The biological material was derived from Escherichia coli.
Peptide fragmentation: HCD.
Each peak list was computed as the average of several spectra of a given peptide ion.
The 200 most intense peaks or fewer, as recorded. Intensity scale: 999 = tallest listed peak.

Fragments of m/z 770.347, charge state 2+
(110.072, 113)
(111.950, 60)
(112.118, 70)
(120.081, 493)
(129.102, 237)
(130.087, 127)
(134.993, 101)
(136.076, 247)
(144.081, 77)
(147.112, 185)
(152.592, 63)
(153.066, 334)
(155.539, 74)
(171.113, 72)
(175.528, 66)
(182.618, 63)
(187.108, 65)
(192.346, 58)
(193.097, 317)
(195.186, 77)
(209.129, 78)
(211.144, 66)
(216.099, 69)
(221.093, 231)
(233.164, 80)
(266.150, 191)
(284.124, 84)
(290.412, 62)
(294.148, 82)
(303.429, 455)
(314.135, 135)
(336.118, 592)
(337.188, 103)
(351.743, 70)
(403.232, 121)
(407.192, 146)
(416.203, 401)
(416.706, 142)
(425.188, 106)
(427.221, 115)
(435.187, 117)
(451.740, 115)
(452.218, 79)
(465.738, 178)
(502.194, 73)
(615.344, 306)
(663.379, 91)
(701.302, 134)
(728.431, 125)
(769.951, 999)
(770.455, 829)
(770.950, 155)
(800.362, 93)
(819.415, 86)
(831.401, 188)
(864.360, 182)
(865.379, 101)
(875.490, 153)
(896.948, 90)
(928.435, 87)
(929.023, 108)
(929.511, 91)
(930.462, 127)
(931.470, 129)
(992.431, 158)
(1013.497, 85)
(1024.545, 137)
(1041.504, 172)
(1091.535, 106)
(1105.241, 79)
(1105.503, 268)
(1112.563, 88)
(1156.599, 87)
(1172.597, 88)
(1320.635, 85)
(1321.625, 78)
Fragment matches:
| m/z | ion |
|---|---|
| 120.081 | imm F |
| 129.102 | y1-H2O |
| 130.087 | y1-NH3 |
| 136.076 | imm Y |
| 147.112 | y1 |
| 193.097 | a2 |
| 221.093 | b2 |
| 294.148 | y2 |
| 336.118 | b3 |
| 407.192 | a4 |
| 425.188 | y3 |
| 435.187 | b4 |
| 701.302 | y5 |
| 800.362 | y6-CH4SO |
| 864.360 | y6 |
| 928.435 | y7-CH4SO |
| 992.431 | y7 |
| 1041.504 | y8-CH4SO |
| 1105.503 | y8 |
Peptide call: GYDVLQYFEMM[+15.9949]K
Confidence in the match: 0.90
Other possibilities: GYDVLQYFEM[+15.9949]MK (0.10)
Localization is not certain.
Monoisotopic mass: 1538.6785 Da
Share of listed intensity explained: 32%
Bond coverage: 9 of 11
Organism: Escherichia coli
Residues whose order the peaks leave open: G1-Y2, F8-E9